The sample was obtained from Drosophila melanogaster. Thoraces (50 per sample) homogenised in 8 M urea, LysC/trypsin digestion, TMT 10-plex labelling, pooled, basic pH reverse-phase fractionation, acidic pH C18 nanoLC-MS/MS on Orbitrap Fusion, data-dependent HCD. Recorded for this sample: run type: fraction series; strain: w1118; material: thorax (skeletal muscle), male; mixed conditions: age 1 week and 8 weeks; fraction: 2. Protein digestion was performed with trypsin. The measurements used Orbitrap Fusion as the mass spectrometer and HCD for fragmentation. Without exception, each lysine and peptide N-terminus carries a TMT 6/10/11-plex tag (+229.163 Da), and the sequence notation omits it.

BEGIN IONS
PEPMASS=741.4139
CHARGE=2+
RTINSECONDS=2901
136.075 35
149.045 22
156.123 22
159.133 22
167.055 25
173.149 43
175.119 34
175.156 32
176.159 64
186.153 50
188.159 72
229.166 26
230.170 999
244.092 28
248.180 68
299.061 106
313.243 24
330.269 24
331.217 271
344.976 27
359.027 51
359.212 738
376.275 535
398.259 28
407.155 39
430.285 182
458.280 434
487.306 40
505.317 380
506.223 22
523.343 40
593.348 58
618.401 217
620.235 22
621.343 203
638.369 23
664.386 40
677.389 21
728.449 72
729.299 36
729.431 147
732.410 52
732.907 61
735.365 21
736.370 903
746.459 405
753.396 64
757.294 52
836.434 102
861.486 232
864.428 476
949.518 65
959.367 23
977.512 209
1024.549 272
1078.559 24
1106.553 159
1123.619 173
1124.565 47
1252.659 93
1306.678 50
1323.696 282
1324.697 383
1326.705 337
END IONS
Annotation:
376.275 → y1
505.317 → y2
618.401 → y3
746.459 → y4
861.486 → y5
1024.549 → y6
1123.619 → y7
359.212 → b1
458.280 → b2
621.343 → b3
736.370 → b4
864.428 → b5
977.512 → b6
1106.553 → b7
487.306 → y2-H2O
728.449 → y4-H2O
729.431 → y4-NH3
331.217 → a1
430.285 → a2
593.348 → a3
836.434 → a5
949.518 → a6
1078.559 → a7
732.410 → p-H2O²⁺
732.907 → p-NH3²⁺
244.092 → internal DQ
407.155 → internal YDQ
506.223 → internal VYDQ
136.075 → immonium Y
230.170 → cleaved tag
Putative peptide: EVYDQIEK, probability 0.99
Modified residues: only the fixed ones | Chemical formula: C61[13C]8H110N12[15N]2O21 | Calculated monoisotopic mass: 1480.8179 Da | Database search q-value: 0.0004 | Observed mass: 1480.813 Da